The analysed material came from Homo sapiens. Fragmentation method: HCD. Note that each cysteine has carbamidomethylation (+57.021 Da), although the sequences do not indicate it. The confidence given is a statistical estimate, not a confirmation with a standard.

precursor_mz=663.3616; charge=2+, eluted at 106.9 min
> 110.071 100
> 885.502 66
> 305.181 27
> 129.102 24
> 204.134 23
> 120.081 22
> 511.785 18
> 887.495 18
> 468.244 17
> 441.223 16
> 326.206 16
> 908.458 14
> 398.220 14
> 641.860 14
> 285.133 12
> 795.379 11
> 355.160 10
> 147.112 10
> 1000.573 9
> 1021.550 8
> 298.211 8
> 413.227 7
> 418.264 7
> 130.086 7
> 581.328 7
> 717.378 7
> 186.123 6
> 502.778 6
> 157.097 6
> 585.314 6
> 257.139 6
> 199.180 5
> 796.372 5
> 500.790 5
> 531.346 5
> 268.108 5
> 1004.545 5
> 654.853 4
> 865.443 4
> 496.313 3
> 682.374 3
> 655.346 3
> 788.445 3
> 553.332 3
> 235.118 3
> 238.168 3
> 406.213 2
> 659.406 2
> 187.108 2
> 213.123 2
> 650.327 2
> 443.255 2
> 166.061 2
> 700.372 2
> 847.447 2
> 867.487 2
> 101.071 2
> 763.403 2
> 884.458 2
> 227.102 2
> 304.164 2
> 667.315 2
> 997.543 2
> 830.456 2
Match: (+43.01)-LFHPEQLITGK
Match confidence: fair, 80%
Alternatives: (+43.01)-IFHPEQLITGK - speculative, 20%
Leucine and isoleucine cannot be told apart here.
Interpreted peaks (first sequence):
* 101.07 = Q immonium
* 110.07 = H immonium
* 120.08 = F immonium
* 129.10 = a1
* 130.09 = y1-17
* 147.11 = y1
* 157.10 = b1
* 186.12 = y2-18
* 187.11 = y2-17
* 204.13 = y2
* 227.10 = int PE
* 235.12 = int HP
* 257.14 = int FH-28
* 285.13 = int FH
* 304.16 = b2
* 305.18 = y3
* 355.16 = int PEQ
* 413.23 = a3
* 418.26 = y4
* 441.22 = b3
* 443.26 = y8(2+)
* 468.24 = int PEQL
* 502.78 = y9-18(2+)
* 511.79 = y9(2+)
* 531.35 = y5
* 581.33 = int PEQLI
* 585.31 = y10(2+)
* 654.85 = precursor-17(2+)
* 659.41 = y6
* 667.32 = b5
* 682.37 = int PEQLIT
* 788.45 = y7
* 795.38 = b6
* 867.49 = y8-18
* 885.50 = y8
* 908.46 = b7
* 1004.55 = y9-18
* 1021.55 = b8